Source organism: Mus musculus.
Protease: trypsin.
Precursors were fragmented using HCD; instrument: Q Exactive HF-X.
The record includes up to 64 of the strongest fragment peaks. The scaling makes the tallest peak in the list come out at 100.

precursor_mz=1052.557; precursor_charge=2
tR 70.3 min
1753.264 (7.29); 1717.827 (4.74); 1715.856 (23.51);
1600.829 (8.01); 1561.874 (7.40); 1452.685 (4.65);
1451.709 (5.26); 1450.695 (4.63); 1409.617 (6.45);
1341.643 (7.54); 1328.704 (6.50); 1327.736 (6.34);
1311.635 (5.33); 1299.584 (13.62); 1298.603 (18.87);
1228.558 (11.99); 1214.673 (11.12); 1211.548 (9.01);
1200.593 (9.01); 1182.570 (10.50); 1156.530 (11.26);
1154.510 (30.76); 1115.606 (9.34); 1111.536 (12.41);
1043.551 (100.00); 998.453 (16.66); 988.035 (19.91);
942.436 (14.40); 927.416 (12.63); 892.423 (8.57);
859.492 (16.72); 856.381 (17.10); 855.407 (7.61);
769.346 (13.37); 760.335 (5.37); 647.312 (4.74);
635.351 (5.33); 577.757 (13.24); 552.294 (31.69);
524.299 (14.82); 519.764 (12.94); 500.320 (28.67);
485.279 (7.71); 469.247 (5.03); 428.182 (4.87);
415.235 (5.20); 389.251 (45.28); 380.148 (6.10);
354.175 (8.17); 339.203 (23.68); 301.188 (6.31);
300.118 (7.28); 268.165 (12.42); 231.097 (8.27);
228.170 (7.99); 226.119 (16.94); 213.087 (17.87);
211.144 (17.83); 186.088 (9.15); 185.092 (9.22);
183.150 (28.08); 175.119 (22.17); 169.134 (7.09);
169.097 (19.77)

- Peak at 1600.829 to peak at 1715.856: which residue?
  A gap of 115.027 fits aspartate (D), residue mass 115.027.

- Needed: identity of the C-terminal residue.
  R, arginine.

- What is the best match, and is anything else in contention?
  EQERAYIVQLQIEDLTR
Conf.: 99%

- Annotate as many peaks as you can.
  175.119,y1+
389.251,y3+
760.335,b6-NH3+
859.492,y14++
988.035,y16++
1043.551,precursor-H2O++
1115.606,y9+
1214.673,y10+
1561.874,y13+
1600.829,b13+
1715.856,b14+

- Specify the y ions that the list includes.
  y1, y3, y9, y10, y13, y14 and y16.